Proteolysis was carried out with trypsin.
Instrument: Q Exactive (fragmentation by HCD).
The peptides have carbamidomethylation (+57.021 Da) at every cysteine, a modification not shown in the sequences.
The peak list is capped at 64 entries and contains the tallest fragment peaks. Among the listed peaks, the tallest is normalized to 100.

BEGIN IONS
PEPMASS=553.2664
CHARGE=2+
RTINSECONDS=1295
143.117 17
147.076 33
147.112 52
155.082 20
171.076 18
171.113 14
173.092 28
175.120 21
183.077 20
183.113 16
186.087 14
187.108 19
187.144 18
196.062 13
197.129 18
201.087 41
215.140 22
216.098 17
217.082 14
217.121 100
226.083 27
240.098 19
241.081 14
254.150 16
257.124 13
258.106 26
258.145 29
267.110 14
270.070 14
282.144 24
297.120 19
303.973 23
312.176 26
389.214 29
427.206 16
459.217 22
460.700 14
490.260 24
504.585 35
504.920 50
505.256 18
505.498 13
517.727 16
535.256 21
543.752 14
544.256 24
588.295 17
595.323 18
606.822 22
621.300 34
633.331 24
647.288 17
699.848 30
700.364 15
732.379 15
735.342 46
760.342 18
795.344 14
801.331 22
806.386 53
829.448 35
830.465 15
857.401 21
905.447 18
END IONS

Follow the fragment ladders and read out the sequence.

The precursor at m/z 553.2664, charge 2+, has a neutral mass of 1104.518 Da.

y series read C-terminus first; origin at water plus a proton (19.018):
y1 147.112: +128.094 = K
y3 389.214: +242.102 = a mass that would fit N + Q
y4 490.260: +101.046 = T
y5 621.300: +131.040 = M
y6 735.342: +114.042 = N
y7 806.386: +71.044 = A
y8 905.447: +99.061 = V
Beyond the last y ion, up to the whole peptide (MH+): 200.08 = a mass that would fit A + E

These steps get as far as [gap 200.08]VANMT[gap 242.102]K, leaving the gaps open.

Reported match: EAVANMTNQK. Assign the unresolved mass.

200.08 Da is EA, whose residues add up to 200.080.
242.102 Da is NQ, whose residues add up to 242.102.
Its calculated mass is 1104.523 Da, and the precursor gives 1104.518.

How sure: good, 90%
Matched peaks:
mz,ion
147.112,y(1)+
173.092,a(2)+
183.077,b(2)-H2O+
201.087,b(2)+
258.145,y(2)-NH3+
282.144,b(3)-H2O+
389.214,y(3)+
490.260,y(4)+
544.256,parent-H2O++
621.300,y(5)+
735.342,y(6)+
806.386,y(7)+
905.447,y(8)+